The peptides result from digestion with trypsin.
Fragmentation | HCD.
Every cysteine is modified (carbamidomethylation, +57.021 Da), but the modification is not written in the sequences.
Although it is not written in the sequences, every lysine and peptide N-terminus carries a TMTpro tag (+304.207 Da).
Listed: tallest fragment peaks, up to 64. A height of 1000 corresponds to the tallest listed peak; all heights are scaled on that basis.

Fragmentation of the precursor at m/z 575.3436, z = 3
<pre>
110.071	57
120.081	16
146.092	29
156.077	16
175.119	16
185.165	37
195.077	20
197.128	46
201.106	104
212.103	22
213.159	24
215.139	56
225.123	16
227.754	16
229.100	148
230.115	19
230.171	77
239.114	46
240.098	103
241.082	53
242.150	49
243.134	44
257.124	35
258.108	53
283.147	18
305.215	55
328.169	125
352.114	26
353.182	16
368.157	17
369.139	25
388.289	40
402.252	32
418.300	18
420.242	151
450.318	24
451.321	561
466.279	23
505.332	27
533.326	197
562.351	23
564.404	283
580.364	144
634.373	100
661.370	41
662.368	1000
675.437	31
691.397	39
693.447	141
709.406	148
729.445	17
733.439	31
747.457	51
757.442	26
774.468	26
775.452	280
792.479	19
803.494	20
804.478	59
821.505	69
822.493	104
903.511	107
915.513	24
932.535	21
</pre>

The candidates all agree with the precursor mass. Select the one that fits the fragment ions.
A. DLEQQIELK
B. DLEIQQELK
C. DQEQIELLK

B, namely DLEIQQELK.

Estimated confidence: 99%
Peak annotations: {"215.139": "internal-LE-CO", "225.123": "internal-LE-H2O", "230.115": "internal-QE-CO", "240.098": "internal-QE-H2O", "242.150": "internal-IQ", "243.134": "internal-LE", "257.124": "internal-QQ", "258.108": "internal-QE", "305.215": "whole tag", "402.252": "y4-H2O^2", "420.242": "b1", "451.321": "y1", "466.279": "y5-H2O^2", "505.332": "a2", "533.326": "b2", "564.404": "y2", "634.373": "a3", "662.368": "b3", "675.437": "y3-H2O", "693.447": "y3", "747.457": "a4", "757.442": "b4-H2O", "775.452": "b4", "803.494": "y4-H2O", "804.478": "y4-NH3", "821.505": "y4", "903.511": "b5", "932.535": "y5-NH3"}